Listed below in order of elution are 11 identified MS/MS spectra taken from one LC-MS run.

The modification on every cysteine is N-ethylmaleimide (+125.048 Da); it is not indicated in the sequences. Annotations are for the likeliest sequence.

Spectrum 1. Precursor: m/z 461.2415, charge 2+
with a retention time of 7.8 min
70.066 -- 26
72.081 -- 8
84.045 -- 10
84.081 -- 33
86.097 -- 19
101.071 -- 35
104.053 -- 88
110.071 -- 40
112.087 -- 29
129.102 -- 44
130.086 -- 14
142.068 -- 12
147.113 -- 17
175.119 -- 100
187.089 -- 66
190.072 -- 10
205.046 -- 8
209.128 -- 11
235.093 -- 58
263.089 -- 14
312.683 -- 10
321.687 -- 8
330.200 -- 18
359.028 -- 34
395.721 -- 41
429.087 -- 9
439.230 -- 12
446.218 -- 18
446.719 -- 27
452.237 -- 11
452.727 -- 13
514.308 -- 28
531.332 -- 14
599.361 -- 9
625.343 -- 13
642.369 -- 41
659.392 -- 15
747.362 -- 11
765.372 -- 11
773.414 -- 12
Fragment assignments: y1 175.119, imm(M) 104.053, a2 235.093, y5-NH3 642.369, y6^2 395.721, imm(Q) 101.071, imm(R-NH3) 112.087, y4-NH3 514.308, y5^2 330.200, y5 659.392, b2 263.089, y4 531.332, precursor-NH3^2 452.727, y6-NH3 773.414, precursor-H2O^2 452.237, b6 747.362, imm(Q-NH3) 84.045, imm(V) 72.081, y5-NH3^2 321.687
Candidates, best first: {"MMQTVRR": "confident, 99%"}
Elemental formula: C36H68N14O10S2 | Intensity explained: 56% | Backbone bonds with an ion: 4 of 6 | Precursor neutral mass: 920.468 Da

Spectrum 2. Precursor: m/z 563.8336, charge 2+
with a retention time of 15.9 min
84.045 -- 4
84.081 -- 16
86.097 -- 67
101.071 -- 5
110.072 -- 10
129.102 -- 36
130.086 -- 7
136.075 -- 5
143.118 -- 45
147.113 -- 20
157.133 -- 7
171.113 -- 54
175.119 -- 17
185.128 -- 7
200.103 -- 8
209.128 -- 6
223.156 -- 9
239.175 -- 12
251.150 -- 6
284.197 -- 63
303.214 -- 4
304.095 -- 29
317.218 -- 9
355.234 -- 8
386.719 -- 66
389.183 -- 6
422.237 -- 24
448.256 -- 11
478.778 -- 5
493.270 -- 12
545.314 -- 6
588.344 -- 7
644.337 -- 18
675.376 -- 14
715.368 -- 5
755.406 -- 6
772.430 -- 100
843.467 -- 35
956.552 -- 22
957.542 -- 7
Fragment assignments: y7 772.430, imm(L/I) 86.097, y7^2 386.719, b3 284.197, b2 171.113, a2 143.118, y1-H2O 129.102, y8 843.467, y8^2 422.237, y9 956.552, y1 147.113, imm(K-NH3) 84.081, y6 675.376, b4 355.234, IA internal 185.128, y1-NH3 130.086, IA-CO internal 157.133, y5 588.344, y7-NH3 755.406, y9^2 478.778, imm(E-H2O) 84.045, y2 303.214
Candidates, best first: {"AVIAPSGVERK": "confident, 99%"}
Elemental formula: C49H87N15O15 | Intensity explained: 77% | Backbone bonds with an ion: 7 of 10 | Protein: NADH dehydrogenase [ubiquinone] 1 beta subcomplex subunit 11, mitochondrial (Ndufb11, A6JZT7) | Taxon: Rattus norvegicus | Precursor neutral mass: 1125.653 Da

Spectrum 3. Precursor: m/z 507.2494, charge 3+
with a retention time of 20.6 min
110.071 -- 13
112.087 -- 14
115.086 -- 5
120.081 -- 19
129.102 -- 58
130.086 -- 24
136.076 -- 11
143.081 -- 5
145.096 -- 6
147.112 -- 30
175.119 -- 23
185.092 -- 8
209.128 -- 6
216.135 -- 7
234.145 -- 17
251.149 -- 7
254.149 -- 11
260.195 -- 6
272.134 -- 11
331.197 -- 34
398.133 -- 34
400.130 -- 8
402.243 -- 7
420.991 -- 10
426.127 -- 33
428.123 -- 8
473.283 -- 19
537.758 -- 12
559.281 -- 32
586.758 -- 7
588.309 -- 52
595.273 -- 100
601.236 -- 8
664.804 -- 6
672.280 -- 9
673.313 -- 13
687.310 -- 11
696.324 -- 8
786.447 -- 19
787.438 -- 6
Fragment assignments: b9^2 595.273, y1-H2O 129.102, y3 331.197, y10-H2O^2 559.281, y1 147.112, y1-NH3 130.086, imm(F) 120.081, y2 234.145, imm(R-NH3) 112.087, y11-H2O^2 673.313, b8^2 537.758, b11^2 687.310, RD internal 272.134, b5 672.280, b4 601.236, PS internal 185.092, y2-H2O 216.135, b9-NH3^2 586.758
Candidates, best first: {"RCSEAFVRDPSK": "confident, 99%"}
Elemental formula: C64H102N20O21S | Intensity explained: 58% | Backbone bonds with an ion: 6 of 11 | Protein: Carnitine O-palmitoyltransferase 2, mitochondrial (Cpt2, P18886) | Taxon: Rattus norvegicus | Precursor neutral mass: 1518.726 Da

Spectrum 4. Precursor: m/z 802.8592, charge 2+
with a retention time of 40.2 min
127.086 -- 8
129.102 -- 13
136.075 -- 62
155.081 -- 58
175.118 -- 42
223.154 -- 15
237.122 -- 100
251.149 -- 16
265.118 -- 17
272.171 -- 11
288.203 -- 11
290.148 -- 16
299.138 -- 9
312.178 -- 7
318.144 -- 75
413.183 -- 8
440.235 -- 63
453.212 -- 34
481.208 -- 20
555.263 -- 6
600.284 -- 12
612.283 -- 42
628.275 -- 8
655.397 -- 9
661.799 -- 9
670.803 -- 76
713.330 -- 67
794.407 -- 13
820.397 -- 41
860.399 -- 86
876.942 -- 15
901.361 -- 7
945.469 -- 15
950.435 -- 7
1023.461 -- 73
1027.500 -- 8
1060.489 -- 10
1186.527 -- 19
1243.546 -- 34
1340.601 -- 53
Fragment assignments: a2 237.122, y8 860.399, y12^2 670.803, YPG internal 318.144, y9 1023.461, y7 713.330, y4 440.235, imm(Y) 136.075, PG internal 155.081, y12 1340.601, y6 612.283, y1 175.118, y11 1243.546, YPGY internal 481.208, y10 1186.527, b2 265.118, y12-H2O^2 661.799, PG-CO internal 127.086, PGYYF internal 628.275, y2 312.178, y5 555.263
Candidates, best first: {"TYPGYYFTGDGAHR": "confident, 99%"}
Elemental formula: C74H97N19O22 | Intensity explained: 78% | Backbone bonds with an ion: 11 of 13 | Protein: Acetyl-coenzyme A synthetase (Acss1, D3ZZN3) | Taxon: Rattus norvegicus | Precursor neutral mass: 1603.704 Da

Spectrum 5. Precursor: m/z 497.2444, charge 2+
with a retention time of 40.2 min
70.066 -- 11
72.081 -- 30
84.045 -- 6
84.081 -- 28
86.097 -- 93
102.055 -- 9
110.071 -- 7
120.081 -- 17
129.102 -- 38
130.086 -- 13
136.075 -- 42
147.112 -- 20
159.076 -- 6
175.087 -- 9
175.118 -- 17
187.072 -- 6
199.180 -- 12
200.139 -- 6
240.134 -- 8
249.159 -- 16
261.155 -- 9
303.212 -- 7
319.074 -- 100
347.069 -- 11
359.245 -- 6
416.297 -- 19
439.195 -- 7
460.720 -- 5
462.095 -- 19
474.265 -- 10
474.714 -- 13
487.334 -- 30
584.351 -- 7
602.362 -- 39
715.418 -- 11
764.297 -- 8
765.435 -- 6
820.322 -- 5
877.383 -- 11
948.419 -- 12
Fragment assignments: imm(L/I) 86.097, imm(Y) 136.075, y5 602.362, y1-H2O 129.102, y4 487.334, imm(K-NH3) 84.081, y1 147.112, y3 416.297, y1-NH3 130.086, y2 303.212, y5-H2O 584.351
Candidates, best first: {"CYDALRK": "confident, 99%"}
Elemental formula: C43H68N12O13S | Intensity explained: 46% | Backbone bonds with an ion: 5 of 6 | Protein: 2-oxoisovalerate dehydrogenase subunit beta, mitochondrial (Bckdhb, P35738) | Taxon: Rattus norvegicus | Precursor neutral mass: 992.474 Da

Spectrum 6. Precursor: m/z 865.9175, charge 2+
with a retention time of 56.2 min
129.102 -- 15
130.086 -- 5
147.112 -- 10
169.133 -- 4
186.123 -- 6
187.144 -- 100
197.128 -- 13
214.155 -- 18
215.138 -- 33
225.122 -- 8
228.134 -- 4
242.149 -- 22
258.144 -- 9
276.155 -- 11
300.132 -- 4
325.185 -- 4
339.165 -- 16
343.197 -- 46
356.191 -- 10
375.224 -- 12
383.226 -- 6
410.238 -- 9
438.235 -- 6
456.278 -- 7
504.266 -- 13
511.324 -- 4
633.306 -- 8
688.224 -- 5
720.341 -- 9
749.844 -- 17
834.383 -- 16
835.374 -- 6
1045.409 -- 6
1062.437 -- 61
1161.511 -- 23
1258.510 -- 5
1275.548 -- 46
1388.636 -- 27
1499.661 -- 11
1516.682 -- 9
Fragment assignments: a2 187.144, y8 1062.437, b3 343.197, y10 1275.548, b2 215.138, y11 1388.636, y9 1161.511, IQ internal 242.149, IQ-CO internal 214.155, y12-H2O^2 749.844, y7 834.383, y1-H2O 129.102, b2-H2O 197.128, y4 504.266, y3 375.224, y12-NH3 1499.661, y2 276.155, y1 147.112, QLN internal 356.191, y6 720.341, y2-H2O 258.144, y12 1516.682, y5 633.306, b4 456.278, y8-NH3 1045.409, y10-NH3 1258.510, y1-NH3 130.086, LN internal 228.134, b3-H2O 325.185
Candidates, best first: {"TIQLNVCNSEEVEK": "confident, 99%"}
Elemental formula: C72H119N19O28S | Intensity explained: 89% | Backbone bonds with an ion: 12 of 13 | Protein: D-beta-hydroxybutyrate dehydrogenase, mitochondrial (Bdh1, P29147) | Taxon: Rattus norvegicus | Precursor neutral mass: 1729.820 Da

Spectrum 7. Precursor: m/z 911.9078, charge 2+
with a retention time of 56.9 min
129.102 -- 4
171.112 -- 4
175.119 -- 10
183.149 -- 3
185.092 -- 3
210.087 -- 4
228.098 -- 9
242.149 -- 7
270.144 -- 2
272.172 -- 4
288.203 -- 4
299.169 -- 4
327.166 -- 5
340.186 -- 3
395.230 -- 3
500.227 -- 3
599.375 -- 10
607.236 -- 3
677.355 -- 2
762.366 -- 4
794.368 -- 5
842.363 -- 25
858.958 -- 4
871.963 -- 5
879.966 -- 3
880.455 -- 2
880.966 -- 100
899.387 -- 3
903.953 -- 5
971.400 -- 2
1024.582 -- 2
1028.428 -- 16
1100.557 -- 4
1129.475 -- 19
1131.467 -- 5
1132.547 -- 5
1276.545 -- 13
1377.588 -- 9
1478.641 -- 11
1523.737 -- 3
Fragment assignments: y6 842.363, y9 1129.475, y8 1028.428, y10 1276.545, y12 1478.641, y1 175.119, b3-H2O 228.098, y11 1377.588, b4-H2O 327.166, y2 272.172, y3 500.227, y7 971.400
Candidates, best first: {"ASSVTTFTGEPNMCPR": "confident, 99%"}
Elemental formula: C76H119N21O27S2 | Intensity explained: 38% | Backbone bonds with an ion: 10 of 15 | Precursor neutral mass: 1821.801 Da

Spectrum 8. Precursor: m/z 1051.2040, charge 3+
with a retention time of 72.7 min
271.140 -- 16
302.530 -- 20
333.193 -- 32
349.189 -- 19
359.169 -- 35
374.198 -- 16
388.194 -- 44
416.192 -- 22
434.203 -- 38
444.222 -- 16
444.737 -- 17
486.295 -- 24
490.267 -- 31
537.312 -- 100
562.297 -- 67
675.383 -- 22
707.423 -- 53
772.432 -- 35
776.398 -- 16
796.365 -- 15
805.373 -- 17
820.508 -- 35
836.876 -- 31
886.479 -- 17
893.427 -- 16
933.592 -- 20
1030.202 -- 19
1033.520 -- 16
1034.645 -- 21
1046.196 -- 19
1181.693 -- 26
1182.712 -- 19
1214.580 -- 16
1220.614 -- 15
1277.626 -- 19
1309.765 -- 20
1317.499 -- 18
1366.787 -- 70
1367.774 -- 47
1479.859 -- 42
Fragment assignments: y5 537.312, y13 1366.787, y7 707.423, y14 1479.859, GQFT internal 434.203, y8 820.508, b14^2 836.876, QFTL internal 490.267, y11 1181.693, y13-NH3^2 675.383, y10 1034.645, y12 1309.765, y9 933.592, b11 1317.499, b21-NH3^2 1214.580, b15^2 893.427
Candidates, best first: {"VCQGEREM[Oxidation]AGDNKLLGQFTLIGIPPAPR": "probable, 90%"}
Elemental formula: C137H223N39O42S2 | Intensity explained: 49% | Backbone bonds with an ion: 10 of 27 | Protein: Stress-70 protein, mitochondrial (Hspa9, P48721) | Taxon: Rattus norvegicus | Precursor neutral mass: 3150.590 Da

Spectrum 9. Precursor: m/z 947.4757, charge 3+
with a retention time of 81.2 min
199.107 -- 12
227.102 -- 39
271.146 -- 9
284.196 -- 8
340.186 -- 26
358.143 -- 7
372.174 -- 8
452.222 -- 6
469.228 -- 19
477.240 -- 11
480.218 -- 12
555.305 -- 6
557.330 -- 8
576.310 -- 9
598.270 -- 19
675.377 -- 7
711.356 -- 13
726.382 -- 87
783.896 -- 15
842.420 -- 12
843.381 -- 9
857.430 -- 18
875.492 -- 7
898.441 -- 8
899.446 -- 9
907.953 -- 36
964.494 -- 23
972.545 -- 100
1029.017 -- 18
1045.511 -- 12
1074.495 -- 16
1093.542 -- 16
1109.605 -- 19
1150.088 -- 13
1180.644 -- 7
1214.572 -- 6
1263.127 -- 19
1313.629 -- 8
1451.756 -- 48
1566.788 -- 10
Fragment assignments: y10 972.545, y15^2 726.382, y15 1451.756, PE internal 227.102, y18^2 907.953, PEL internal 340.186, y19^2 964.494, PELEE internal 598.270, y24^2 1263.127, y11 1109.605, PELE internal 469.228, y17^2 857.430, y20^2 1029.017, y21^2 1093.542, y16^2 783.896, y22^2 1150.088, PELEEL internal 711.356, PE-CO internal 199.107, PSSAH internal 480.218, y24^3 842.420, y5 477.240, y16 1566.788, y6 576.310, y18-NH3^2 899.446, ELE internal 372.174, MPE internal 358.143, y7 675.377, y9 875.492, y12 1180.644, y11^2 555.305
Candidates, best first: {"ALMPELEELTFDPSSAHPSLVVSASGR": "confident, 99%"}
Elemental formula: C124H198N32O42S | Intensity explained: 88% | Backbone bonds with an ion: 16 of 26 | Protein: Tripartite motif-containing protein 72 (Trim72, A0JPQ4) | Taxon: Rattus norvegicus | Precursor neutral mass: 2839.405 Da

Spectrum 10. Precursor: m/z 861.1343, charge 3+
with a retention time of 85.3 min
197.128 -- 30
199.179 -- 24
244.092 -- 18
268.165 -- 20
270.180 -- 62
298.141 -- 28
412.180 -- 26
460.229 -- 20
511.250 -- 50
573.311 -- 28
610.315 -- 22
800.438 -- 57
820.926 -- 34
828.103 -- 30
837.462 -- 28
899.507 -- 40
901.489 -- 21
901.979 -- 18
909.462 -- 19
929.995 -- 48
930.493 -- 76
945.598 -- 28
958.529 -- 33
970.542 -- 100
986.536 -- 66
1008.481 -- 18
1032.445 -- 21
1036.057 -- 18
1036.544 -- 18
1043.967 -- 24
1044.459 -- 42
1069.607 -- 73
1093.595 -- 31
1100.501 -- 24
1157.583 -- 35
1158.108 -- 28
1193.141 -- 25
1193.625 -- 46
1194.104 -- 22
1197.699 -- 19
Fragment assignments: y9 970.542, y18^2 M+1 930.493, y10 1069.607, y19^2 986.536, VLG internal 270.180, y7 800.438, b5 511.250, y18^2 929.995, y8 899.507, y24^3 828.103, b2 197.128, y5 573.311, PAE internal 298.141, PAEN internal 412.180, y23^2 1193.141, b6 610.315, y17^2 901.489, b3 268.165, y4 460.229, b9 909.462, y11 1197.699, EN internal 244.092, y20^2 1036.057
Candidates, best first: {"VPAENVLGEVGDGFKVAVNILNNGR": "probable, 90%"}
Elemental formula: C113H185N33O36 | Intensity explained: 65% | Backbone bonds with an ion: 15 of 24 | Protein: Very long-chain specific acyl-CoA dehydrogenase, mitochondrial (Acadvl, P45953) | Taxon: Rattus norvegicus | Precursor neutral mass: 2580.381 Da

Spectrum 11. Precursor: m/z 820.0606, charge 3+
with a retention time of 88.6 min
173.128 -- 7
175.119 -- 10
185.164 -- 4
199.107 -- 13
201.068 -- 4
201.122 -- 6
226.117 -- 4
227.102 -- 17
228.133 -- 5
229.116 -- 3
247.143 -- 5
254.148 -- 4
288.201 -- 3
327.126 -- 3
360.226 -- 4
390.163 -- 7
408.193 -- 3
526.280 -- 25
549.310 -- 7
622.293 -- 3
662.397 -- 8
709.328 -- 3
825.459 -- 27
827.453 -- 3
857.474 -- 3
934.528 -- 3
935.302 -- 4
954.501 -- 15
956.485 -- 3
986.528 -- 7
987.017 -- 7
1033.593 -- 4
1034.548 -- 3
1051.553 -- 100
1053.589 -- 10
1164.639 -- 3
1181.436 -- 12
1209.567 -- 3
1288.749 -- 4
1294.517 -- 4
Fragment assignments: y8 1051.553, y6 825.459, y8^2 526.280, PE internal 227.102, y7 954.501, PE-CO internal 199.107, b9 1181.436, y1 175.119, y5 662.397, PEY internal 390.163, y4 549.310, LN internal 228.133, b2 247.143, b10 1294.517, b3 360.226, y2 288.201, b5 622.293, y9 1164.639, FIM[Oxidation] internal 408.193, b6 709.328
Candidates, best first: {"VFIM[Oxidation]DSCDELIPEYLNFIR": "confident, 99%"}
Elemental formula: C112H168N24O34S2 | Intensity explained: 76% | Backbone bonds with an ion: 13 of 18 | Protein: Heat shock protein HSP 90-beta (Hsp90ab1, P34058) | Taxon: Rattus norvegicus | Precursor neutral mass: 2457.160 Da

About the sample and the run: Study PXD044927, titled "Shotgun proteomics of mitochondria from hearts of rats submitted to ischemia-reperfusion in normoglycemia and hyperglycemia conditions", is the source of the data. Species sampled: Rattus norvegicus. Recorded for this sample: material: cardiac mitochondria; treatment: ex vivo ischemia-reperfusion; medium: hyperglycemic Krebs-Henseleit buffer. The digest was prepared with trypsin. Instrument = Q Exactive HF.